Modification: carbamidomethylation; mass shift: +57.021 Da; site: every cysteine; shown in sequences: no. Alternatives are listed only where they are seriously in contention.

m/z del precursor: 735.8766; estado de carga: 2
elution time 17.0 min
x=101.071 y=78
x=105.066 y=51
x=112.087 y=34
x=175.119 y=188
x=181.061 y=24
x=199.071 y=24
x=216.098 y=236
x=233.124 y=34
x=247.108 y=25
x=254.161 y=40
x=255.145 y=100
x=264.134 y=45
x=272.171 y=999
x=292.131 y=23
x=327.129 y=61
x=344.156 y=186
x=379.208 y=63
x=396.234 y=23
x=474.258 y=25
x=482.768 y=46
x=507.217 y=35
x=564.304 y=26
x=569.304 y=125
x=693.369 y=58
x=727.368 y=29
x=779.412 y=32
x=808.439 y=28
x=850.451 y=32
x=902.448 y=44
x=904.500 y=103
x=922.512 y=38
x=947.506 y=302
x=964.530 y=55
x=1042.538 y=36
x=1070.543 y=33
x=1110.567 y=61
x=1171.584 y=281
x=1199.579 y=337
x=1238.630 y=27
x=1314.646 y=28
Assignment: SQQYPAARPAEPR, 99%
Modifications: none; Formula: C63H99N21O20; Calculated monoisotopic mass: 1469.7375 Da; Explained intensity: 89%; Precursor neutral mass: 1469.739 Da; Residues whose order the peaks leave open: S1-Q2, P5-R8, P9-A10
Fragment annotation: 272.171 (y2), 1199.579 (b11), 947.506 (y9-NH3), 1171.584 (a11), 216.098 (b2), 175.119 (y1), 344.156 (b3), 569.304 (y5), 255.145 (y2-NH3), 101.071 (imm(Q)), 327.129 (b3-NH3), 1110.567 (y10-NH3), 964.530 (y9), 482.768 (y9(2+)), 264.134 (QY-CO internal), 902.448 (b8), 254.161 (y2-H2O), 1042.538 (a10), 507.217 (b4), 112.087 (imm(R-NH3)), 1070.543 (b10), 779.412 (y7-NH3), 850.451 (y8-NH3), 727.368 (prec-NH3(2+)), 1238.630 (y11-NH3), 564.304 (y10(2+)), 474.258 (y9-NH3(2+)), 199.071 (b2-NH3), 396.234 (PAAR internal), 292.131 (QY internal)

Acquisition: Sample conditions: run type: standard. Spectra were acquired by HCD fragmentation. Source: synthetic peptides.